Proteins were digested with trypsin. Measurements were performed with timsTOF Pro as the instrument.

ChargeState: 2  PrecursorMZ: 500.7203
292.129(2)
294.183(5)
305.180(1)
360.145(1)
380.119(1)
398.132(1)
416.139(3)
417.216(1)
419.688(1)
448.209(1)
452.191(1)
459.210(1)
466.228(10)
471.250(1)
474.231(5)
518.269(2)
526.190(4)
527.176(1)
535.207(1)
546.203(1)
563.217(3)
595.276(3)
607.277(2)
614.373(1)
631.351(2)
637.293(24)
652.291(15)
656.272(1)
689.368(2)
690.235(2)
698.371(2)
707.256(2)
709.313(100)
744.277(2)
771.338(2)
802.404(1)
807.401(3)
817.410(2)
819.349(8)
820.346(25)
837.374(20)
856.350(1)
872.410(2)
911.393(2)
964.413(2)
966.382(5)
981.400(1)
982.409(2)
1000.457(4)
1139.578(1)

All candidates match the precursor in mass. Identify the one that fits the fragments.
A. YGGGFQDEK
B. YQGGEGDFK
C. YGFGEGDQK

(B)

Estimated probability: 0.99
Fragment ions: 292.129 [b2], 294.183 [y2], 466.228 [y4], 535.207 [b5], 595.276 [y5], 652.291 [y6], 690.235 [b7-NH3], 707.256 [b7], 709.313 [y7], 819.349 [y8-H2O], 820.346 [y8-NH3], 837.374 [y8]